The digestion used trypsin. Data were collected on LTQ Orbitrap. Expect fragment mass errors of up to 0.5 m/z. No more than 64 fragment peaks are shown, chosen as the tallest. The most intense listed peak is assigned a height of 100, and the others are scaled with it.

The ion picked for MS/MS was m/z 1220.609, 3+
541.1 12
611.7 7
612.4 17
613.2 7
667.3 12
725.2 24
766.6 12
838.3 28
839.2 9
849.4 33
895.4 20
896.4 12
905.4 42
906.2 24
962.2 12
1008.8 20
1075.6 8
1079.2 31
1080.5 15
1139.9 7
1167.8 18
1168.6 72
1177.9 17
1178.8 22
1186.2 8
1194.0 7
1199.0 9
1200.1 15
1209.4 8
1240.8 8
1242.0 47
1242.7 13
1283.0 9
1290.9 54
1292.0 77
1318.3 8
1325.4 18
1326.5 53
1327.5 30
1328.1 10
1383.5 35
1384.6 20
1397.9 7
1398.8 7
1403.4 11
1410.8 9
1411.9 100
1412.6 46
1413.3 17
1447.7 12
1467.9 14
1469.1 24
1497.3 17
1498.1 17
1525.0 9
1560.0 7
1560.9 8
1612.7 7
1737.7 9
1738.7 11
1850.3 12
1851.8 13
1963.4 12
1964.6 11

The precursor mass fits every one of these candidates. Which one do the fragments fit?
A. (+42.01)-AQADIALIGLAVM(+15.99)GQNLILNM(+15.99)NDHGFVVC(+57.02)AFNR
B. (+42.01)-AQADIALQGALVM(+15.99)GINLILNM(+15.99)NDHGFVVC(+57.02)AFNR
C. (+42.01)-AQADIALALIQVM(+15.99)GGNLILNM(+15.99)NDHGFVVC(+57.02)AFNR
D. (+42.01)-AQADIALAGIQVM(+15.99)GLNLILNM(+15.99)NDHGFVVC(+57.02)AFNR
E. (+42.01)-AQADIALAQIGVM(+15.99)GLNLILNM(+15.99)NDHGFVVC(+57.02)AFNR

A, sequence (+42.01)-AQADIALIGLAVM(+15.99)GQNLILNM(+15.99)NDHGFVVC(+57.02)AFNR.

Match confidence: firm
Fragment matches: y25^2 1411.9; y22^2 1290.9; y23^2 1326.5; y21^2 1242.0; y15^2 905.4; y24^2 1383.5; b11 1079.2; b8 838.3; b7 725.2; b9 895.4; y20^2 1167.8; b13 1325.4; b6 612.4; b28^2 1497.3; b27^2 1447.7; y5 667.3; b9+i 896.4; b5 541.1; y16^2 962.2; b17+i 1738.7; y27^2 1525.0; b8+i 839.2; b17 1737.7; y18^2 1075.6; y28^2 1560.0; b26^2 1397.9; b30^2 1612.7; y19^2 1139.9; b6+i 613.2